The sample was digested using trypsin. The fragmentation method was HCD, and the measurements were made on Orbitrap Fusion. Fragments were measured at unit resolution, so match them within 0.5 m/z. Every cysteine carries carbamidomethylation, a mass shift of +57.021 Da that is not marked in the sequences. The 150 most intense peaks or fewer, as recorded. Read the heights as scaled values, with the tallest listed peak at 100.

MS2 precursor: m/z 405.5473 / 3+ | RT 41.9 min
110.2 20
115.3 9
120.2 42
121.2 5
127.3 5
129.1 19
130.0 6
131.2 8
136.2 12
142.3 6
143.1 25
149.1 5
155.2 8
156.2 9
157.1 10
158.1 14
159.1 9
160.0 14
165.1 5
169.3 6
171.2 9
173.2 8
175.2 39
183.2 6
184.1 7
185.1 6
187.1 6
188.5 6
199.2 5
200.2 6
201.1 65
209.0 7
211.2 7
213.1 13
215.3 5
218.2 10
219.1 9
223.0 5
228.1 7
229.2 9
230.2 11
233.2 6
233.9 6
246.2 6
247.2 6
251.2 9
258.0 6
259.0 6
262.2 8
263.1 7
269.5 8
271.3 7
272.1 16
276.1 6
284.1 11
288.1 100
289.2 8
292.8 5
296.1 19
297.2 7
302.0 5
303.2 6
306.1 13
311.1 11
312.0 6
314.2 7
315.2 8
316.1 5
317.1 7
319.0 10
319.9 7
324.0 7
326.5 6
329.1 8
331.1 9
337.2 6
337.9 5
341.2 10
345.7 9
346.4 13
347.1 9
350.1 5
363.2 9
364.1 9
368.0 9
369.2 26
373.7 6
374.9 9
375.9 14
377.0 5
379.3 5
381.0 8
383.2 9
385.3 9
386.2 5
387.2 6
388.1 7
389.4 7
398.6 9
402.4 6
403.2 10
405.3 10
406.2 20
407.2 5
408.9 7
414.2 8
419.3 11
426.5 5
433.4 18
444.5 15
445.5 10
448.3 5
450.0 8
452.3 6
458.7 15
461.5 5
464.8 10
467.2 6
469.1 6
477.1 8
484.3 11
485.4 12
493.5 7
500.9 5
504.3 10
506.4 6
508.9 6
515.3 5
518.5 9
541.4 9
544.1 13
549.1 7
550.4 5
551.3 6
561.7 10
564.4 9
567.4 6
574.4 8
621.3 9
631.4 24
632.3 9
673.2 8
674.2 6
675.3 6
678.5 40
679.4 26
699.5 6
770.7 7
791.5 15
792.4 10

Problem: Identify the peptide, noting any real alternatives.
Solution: GATGHLGAFDLR
Assignment confidence: 99%

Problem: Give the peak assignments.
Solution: 110.2 (H immonium), 120.2 (F immonium), 129.1 (b2), 157.1 (y1-H2O), 158.1 (y1-NH3), 175.2 (y1), 230.2 (b3), 288.1 (y2), 403.2 (y3), 544.1 (y10 2+), 678.5 (y6), 791.5 (y7)

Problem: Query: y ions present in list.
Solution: y1, y2, y3, y6, y7 and y10.

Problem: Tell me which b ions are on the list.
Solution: b2 and b3.

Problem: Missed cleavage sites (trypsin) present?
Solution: Zero missed sites.

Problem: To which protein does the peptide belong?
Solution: 4Fe-4S binding protein (KEC54_01815, A0AAX3WPI5), residues 160 to 171; number of other genes with the same peptide: 1.